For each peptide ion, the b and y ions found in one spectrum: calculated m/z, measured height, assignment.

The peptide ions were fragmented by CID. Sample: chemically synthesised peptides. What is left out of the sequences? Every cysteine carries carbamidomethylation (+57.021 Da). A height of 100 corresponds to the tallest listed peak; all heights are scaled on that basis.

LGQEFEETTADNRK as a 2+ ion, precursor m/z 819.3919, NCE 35
[299.1714,9] "b3"
[303.2139,4] "y2"
[417.2568,100] "y3"
[428.2140,15] "b4"
[532.2838,30] "y4"
[575.2824,13] "b5"
[603.3209,36] "y5"
[605.7886,11] "y10++"
[670.3099,23] "y11++"
[704.3250,66] "b6"
[734.3392,21] "y12++"
[746.3392,11] "b13++"
[762.8499,60] "y13++"
[805.4163,85] "y7"
[833.3676,8] "b7"
[934.4153,92] "b8"
[1035.4629,6] "b9"
[1063.5015,75] "y9"
[1106.5000,4] "b10"
[1210.5698,75] "y10"
[1221.5270,36] "b11"
[1335.5699,1] "b12"
[1339.6124,22] "y11"
[1491.6710,4] "b13"

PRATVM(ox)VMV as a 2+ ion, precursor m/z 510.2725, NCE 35
[249.1267,13] "y2"
[254.1611,2] "b2"
[336.6785,6] "b6++"
[348.1952,3] "y3"
[386.2127,80] "b7++"
[426.2459,2] "b4"
[451.7330,100] "b8++"
[495.2306,3] "y4"
[525.3143,3] "b5"
[672.3497,13] "b6"
[771.4182,56] "b7"
[902.4587,13] "b8"

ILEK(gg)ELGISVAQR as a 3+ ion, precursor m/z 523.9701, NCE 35
[175.1190,2] "y1"
[227.1754,17] "b2"
[237.1452,2] "y4++"
[280.6612,9] "y5++"
[303.1775,11] "y2"
[337.2032,8] "y6++"
[356.2180,9] "b3"
[365.7140,4] "y7++"
[374.2146,71] "y3"
[420.7449,12] "b6++"
[422.2560,5] "y8++"
[449.2556,10] "b7++"
[473.2831,36] "y4"
[486.7773,5] "y9++"
[505.7977,59] "b8++"
[549.3137,18] "b9++"
[560.3151,84] "y5"
[598.8479,26] "b10++"
[607.8462,13] "y10++"
[634.3665,10] "b11++"
[672.3675,100] "y11++"
[673.3992,15] "y6"
[698.3958,5] "b12++"
[727.3985,8] "b5"
[728.9095,11] "y12++"
[730.4206,14] "y7"
[840.4825,9] "b6"
[843.5047,1] "y8"
[897.5040,13] "b7"
[1010.5881,9] "b8"
[1097.6201,1] "b9"

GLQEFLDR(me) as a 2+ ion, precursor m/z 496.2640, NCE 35
[171.1128,6] "b2"
[189.1346,4] "y1"
[299.1714,13] "b3"
[304.1616,25] "y2"
[411.2112,100] "y6++"
[417.2456,28] "y3"
[428.2140,17] "b4"
[467.7533,1] "y7++"
[564.3140,32] "y4"
[575.2824,17] "b5"
[688.3665,16] "b6"
[693.3566,51] "y5"
[803.3934,4] "b7"
[821.4152,18] "y6"

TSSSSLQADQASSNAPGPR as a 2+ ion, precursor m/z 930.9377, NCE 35
[272.1717,1] "y2"
[329.1932,3] "y3"
[426.2459,100] "y4"
[428.7172,3] "y9++"
[497.2831,31] "y5"
[563.2672,4] "b6"
[611.3260,14] "y6"
[649.8078,1] "y13++"
[691.3257,9] "b7"
[698.3580,37] "y7"
[706.3499,2] "y14++"
[749.8658,3] "y15++"
[762.3629,9] "b8"
[785.3900,51] "y8"
[793.3819,6] "y16++"
[836.8979,16] "y17++"
[856.4272,36] "y9"
[877.3898,18] "b9"
[880.4139,3] "y18++"
[984.4857,27] "y10"
[1005.4484,10] "b10"
[1076.4855,15] "b11"
[1099.5127,42] "y11"
[1163.5175,9] "b12"
[1170.5498,50] "y12"
[1250.5496,4] "b13"
[1298.6084,33] "y13"
[1364.5924,12] "b14"
[1411.6924,8] "y14"
[1435.6295,50] "b15"
[1498.7245,3] "y15"
[1589.7037,3] "b17"
[1686.7566,1] "b18"

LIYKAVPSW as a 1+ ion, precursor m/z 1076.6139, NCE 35
[389.1819,2] "y3"
[390.2387,1] "b3"
[518.3337,5] "b4"
[589.3708,14] "b5"
[687.3824,4] "y6"
[688.4392,100] "b6"
[785.4920,2] "b7"
[850.4457,4] "y7"
[872.5240,5] "b8"

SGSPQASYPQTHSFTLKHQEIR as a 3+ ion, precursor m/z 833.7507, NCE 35
[288.2030,5] "y2"
[528.2413,5] "b6"
[545.3042,3] "y4"
[615.2733,5] "b7"
[629.8488,5] "y10++"
[682.3631,16] "y5"
[698.3782,3] "y11++"
[738.3311,3] "b14++"
[748.9020,5] "y12++"
[778.3366,11] "b8"
[810.4581,8] "y6"
[812.9313,11] "y13++"
[861.4577,100] "y14++"
[909.4445,3] "b17++"
[942.9894,45] "y15++"
[977.9739,8] "b18++"
[986.5054,79] "y16++"
[1003.4479,3] "b10"
[1022.0240,74] "y17++"
[1024.5898,5] "y8"
[1042.0032,3] "b19++"
[1086.0532,16] "y18++"
[1106.5245,18] "b20++"
[1134.5796,18] "y19++"
[1163.0665,3] "b21++"

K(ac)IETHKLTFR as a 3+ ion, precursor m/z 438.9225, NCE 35
[142.6021,4] "b2++"
[175.1190,2] "y1"
[268.6632,1] "y4++"
[284.1969,16] "b2"
[322.1874,4] "y2"
[326.1767,2] "b5++"
[332.7107,18] "y5++"
[390.2242,26] "b6++"
[401.2401,15] "y6++"
[413.2395,8] "b3"
[423.2350,25] "y3"
[446.7662,4] "b7++"
[451.7640,23] "y7++"
[497.2900,5] "b8++"
[514.2872,2] "b4"
[516.2853,100] "y8++"
[536.3191,46] "y4"
[570.8242,2] "b9++"
[572.8273,40] "y9++"
[651.3461,6] "b5"
[664.4141,11] "y5"
[779.4410,2] "b6"

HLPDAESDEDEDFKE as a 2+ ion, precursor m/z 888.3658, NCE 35
[251.1503,4] "b2"
[276.1554,1] "y2"
[423.2238,8] "y3"
[463.2299,5] "b4"
[513.6985,2] "y8++"
[538.2507,3] "y4"
[557.2145,2] "y9++"
[619.7440,1] "b11++"
[621.7358,1] "y10++"
[657.2544,5] "y11++"
[663.3097,4] "b6"
[667.2933,8] "y5"
[714.7679,5] "y12++"
[750.3417,9] "b7"
[763.2943,9] "y13++"
[782.3203,5] "y6"
[814.8392,29] "b14++"
[819.8363,17] "y14++"
[865.3687,10] "b8"
[911.3629,6] "y7"
[994.4113,6] "b9"
[1026.3898,3] "y8"
[1109.4382,7] "b10"
[1113.4219,6] "y9"
[1238.4807,4] "b11"
[1242.4645,3] "y10"
[1313.5016,11] "y11"
[1353.5077,22] "b12"
[1500.5762,14] "b13"
[1525.5813,100] "y13"
[1628.6711,3] "b14"

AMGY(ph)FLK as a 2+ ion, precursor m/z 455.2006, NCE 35
[147.1128,2] "y1"
[203.0849,15] "b2"
[260.1969,2] "y2"
[407.2653,2] "y3"
[419.6821,16] "y6++"
[503.1360,1] "b4"
[650.2044,3] "b5"
[707.3164,100] "y5"
[763.2885,5] "b6"
[838.3569,2] "y6"

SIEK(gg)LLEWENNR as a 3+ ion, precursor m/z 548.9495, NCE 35
[175.1190,1] "y1"
[201.1234,12] "b2"
[202.1060,1] "y3++"
[289.1619,2] "y2"
[330.1660,3] "b3"
[359.6670,19] "y5++"
[399.7396,4] "b6++"
[403.2048,17] "y3"
[424.1883,8] "y6++"
[464.2609,8] "b7++"
[480.7303,14] "y7++"
[532.2474,18] "y4"
[537.2723,10] "y8++"
[557.3006,2] "b8++"
[572.3038,3] "b4"
[621.8219,9] "b9++"
[658.3413,20] "y9++"
[685.3879,10] "b5"
[718.3267,19] "y5"
[722.8626,100] "y10++"
[735.8648,1] "b11++"
[798.4720,11] "b6"
[847.3693,8] "y6"
[927.5146,10] "b7"

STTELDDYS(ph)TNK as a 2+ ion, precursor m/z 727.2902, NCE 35
[261.1557,2] "y2"
[362.2034,7] "y3"
[419.1772,9] "b4"
[461.6631,2] "y7++"
[518.2051,2] "y8++"
[529.2018,27] "y4"
[532.2613,15] "b5"
[582.7264,3] "y9++"
[633.2503,100] "y10++"
[647.2883,30] "b6"
[683.7741,23] "y11++"
[692.2651,30] "y5"
[762.3152,10] "b7"
[807.2921,22] "y6"
[922.3190,62] "y7"
[925.3785,15] "b8"
[1035.4031,33] "y8"
[1164.4457,13] "y9"
[1193.4246,2] "b10"
[1265.4933,8] "y10"
[1307.4675,4] "b11"

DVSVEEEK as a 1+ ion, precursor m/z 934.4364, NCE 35
[276.1554,1] "y2"
[302.1347,2] "b3"
[405.1980,19] "y3"
[530.2457,11] "b5"
[534.2406,40] "y4"
[633.3090,22] "y5"
[659.2883,20] "b6"
[720.3410,69] "y6"
[788.3309,16] "b7"
[819.4094,100] "y7"